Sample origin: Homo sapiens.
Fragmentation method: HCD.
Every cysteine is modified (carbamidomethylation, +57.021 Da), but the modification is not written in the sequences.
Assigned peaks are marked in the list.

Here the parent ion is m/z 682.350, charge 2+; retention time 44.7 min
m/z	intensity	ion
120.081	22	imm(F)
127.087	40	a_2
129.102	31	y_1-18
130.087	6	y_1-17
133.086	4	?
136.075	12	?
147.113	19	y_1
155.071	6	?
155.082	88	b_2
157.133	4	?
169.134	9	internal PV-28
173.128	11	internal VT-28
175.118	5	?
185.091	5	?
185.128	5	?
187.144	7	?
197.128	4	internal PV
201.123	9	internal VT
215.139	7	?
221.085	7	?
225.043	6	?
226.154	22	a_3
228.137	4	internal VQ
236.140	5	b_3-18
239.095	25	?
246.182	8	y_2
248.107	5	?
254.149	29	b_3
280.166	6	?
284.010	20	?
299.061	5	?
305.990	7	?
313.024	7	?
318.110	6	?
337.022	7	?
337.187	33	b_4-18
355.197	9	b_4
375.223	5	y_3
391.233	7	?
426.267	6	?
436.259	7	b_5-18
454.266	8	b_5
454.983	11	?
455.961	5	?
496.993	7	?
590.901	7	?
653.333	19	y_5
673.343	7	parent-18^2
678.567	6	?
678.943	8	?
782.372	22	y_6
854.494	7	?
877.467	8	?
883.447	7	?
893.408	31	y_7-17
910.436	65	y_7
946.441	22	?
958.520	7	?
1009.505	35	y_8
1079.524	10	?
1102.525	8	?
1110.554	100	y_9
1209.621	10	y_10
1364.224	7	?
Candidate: GPVTVQEFMEVK
Estimated confidence: 99%
PTMs: none
Explained intensity: 70%
Backbone bonds with an ion: 9 of 11
Protein match: ARF GTPase-activating protein GIT2 (GIT2, Q14161)
Protein positions: 423-434
Protein's organism: Homo sapiens
Neutral mass: 1362.685 Da
Order taken from the database: G1-P2, F8-M9